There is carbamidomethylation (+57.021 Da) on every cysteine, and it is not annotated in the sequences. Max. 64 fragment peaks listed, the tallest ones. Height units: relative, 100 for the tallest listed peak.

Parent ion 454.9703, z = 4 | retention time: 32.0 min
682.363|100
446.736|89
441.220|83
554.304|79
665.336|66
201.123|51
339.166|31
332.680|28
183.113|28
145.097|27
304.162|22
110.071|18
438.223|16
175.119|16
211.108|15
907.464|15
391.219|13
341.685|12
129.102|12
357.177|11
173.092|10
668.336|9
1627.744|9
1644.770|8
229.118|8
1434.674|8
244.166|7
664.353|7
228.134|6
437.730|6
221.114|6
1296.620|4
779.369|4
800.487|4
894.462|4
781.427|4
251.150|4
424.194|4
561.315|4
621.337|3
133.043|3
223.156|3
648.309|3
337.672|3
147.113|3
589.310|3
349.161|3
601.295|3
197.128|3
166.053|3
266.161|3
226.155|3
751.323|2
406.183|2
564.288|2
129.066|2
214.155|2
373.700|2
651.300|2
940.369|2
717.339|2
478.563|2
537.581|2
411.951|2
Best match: TAPNHIECPQCHKPK
Certainty: 0.80
Close rivals: nothing close
Peak assignments:
ion	m/z
imm. H	110.071
y1-H2O+	129.102
imm. C(cam)	133.043
a2+	145.097
y1+	147.113
b2+	173.092
y2-H2O+	226.155
y2+	244.166
y13++++	411.951
y11+++	478.563
y11++	717.339
y7+	894.462
y10+	1296.620
y13-NH3+	1627.744
y13+	1644.770

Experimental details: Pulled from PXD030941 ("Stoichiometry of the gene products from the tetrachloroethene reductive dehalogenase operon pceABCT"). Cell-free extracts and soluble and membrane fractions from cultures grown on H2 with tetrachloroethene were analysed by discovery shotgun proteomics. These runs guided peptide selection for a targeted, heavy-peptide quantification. The peptides come from proteins digested with trypsin. Instrument | Orbitrap Exploris 480.